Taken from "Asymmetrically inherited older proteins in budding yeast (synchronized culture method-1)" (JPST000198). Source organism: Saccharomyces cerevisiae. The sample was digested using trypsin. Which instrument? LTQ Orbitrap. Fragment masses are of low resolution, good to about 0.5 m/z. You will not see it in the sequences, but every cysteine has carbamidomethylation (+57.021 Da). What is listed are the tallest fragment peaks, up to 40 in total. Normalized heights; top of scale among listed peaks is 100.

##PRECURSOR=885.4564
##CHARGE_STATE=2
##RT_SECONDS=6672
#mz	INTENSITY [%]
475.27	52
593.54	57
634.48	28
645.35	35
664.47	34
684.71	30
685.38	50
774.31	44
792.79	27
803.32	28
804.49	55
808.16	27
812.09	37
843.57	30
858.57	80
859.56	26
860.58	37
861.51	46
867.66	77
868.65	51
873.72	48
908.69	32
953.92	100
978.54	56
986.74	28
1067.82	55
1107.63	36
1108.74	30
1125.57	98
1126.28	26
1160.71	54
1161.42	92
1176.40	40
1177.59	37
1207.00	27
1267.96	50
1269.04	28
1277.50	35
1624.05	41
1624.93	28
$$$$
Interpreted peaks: 645.35 b6-H2O, 664.47 y5, 1107.63 y9, 1108.74 y9 M+1
ID: YTIEGVDNTINQFKK - high
Modified residues: none | Formula: C79H124N20O26 | Mass error: -0.7 ppm | Bonds covered: 2 of 14 | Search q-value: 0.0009